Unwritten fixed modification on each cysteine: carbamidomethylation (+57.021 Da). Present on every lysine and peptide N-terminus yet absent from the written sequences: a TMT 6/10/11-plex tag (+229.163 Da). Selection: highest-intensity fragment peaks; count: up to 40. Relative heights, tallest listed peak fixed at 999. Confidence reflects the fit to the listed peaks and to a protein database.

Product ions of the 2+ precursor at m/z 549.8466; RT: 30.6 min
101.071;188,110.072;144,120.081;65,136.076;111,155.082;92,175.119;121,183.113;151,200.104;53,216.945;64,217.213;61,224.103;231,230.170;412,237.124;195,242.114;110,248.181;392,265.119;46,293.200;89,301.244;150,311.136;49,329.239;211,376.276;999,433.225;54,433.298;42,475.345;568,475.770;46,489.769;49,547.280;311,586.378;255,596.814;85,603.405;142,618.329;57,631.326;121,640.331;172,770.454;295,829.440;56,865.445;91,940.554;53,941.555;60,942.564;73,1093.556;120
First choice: VPAGVSLAR
Est. probability: 90%
Formula: C46[13C]4H88N13[15N]O13; Error: +2.4 ppm; Matched intensity: 18%; Cleavages seen: 2 of 8; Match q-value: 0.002; Source protein: Polypeptide N-acetylgalactosaminyltransferase 10 (Galnt10, Q925R7); Organism: Rattus norvegicus; Observed mass: 1097.679 Da; Order not fixed by the main ion series: P2-A8
What each peak is: 175.119 -> y1 +R, 770.454 -> y8, 329.239 -> b1 +V, 301.244 -> a1, 230.170 -> whole tag

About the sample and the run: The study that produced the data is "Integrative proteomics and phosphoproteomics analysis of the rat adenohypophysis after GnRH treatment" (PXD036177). Source organism: Rattus norvegicus. Protease: trypsin. The mass spectrometer used was Q Exactive HF, with HCD as the fragmentation method.